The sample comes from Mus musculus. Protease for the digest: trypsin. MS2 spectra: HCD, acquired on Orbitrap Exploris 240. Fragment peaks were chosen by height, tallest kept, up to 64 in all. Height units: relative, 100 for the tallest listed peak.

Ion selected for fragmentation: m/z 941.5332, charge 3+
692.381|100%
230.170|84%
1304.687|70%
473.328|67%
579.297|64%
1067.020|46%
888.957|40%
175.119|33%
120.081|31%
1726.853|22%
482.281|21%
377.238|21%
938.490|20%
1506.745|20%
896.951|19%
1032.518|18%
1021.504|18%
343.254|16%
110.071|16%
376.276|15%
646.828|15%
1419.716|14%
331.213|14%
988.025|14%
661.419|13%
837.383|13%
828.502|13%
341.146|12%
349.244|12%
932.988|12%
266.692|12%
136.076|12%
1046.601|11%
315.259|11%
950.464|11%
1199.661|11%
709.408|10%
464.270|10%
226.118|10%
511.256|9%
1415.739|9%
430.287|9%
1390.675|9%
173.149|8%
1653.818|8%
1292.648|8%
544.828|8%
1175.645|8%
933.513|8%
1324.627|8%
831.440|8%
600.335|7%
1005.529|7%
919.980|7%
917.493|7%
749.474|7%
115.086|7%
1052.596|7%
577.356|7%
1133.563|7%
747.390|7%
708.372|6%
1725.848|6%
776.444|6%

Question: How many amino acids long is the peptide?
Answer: 18 residues in total.

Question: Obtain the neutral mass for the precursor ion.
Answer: With 1.00728 as the proton mass, (m/z − 1.00728) × 3 = 2821.578 Da.

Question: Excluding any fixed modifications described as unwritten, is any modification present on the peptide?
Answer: Yes, the peptide is modified: a TMT 6/10/11-plex tag on the N-terminus, a TMT 6/10/11-plex tag on K4 and a TMT 6/10/11-plex tag on K18.

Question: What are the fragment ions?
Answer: 230.170 [tag ion], 473.328 [y2], 888.957 [b11++], 938.490 [b12++], 376.276 [y1], 988.025 [b13++], 136.076 [immonium Y], 709.408 [b8++], 544.828 [b5++], 831.440 [b10++], 749.474 [y4]

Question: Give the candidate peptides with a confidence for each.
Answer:
  [+229.1629]-WISK[+229.1629]DTLDEDDVVVYIPK[+229.1629], confident
Likely co-fragmented peptide: [+229.1629]-ISFDPQDTFESEFYLDEK[+229.1629]R (3+, m/z 942.14): 175.119 [y1], 430.287 [b2], 577.356 [b3], 661.419 [y3], 692.381 [b4], 776.444 [y4], 917.493 [b6], 1032.518 [b7], 1052.596 [y6], 1133.563 [b8], 1199.661 [y7], 1415.739 [y9]